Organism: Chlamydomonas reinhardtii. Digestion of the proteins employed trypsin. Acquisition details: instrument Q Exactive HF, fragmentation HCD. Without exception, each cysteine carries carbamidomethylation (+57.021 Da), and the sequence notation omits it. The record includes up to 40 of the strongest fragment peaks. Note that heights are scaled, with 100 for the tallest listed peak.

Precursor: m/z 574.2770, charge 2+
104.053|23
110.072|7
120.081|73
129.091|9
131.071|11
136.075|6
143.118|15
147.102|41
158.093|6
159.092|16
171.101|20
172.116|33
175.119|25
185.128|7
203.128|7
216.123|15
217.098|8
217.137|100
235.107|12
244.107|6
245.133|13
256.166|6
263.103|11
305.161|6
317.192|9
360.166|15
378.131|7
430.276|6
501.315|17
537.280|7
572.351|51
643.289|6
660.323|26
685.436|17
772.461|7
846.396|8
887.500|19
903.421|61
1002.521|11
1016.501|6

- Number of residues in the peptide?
  A total of 9 residues.

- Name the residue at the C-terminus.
  Arginine (R).

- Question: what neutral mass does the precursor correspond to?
  1146.539 Da, obtained as 2 × (m/z − 1.00728).

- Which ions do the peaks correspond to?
  * 104.053 = imm(M)
* 158.093 = y1-NH3
* 159.092 = imm(W)
* 175.119 = y1
* 217.137 = a2
* 245.133 = b2
* 643.289 = y5-NH3
* 660.323 = y5
* 846.396 = y6
* 903.421 = y7
* 1016.501 = y8

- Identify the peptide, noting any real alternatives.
  1. MIGWGNWQR | 0.99

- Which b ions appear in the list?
  b2.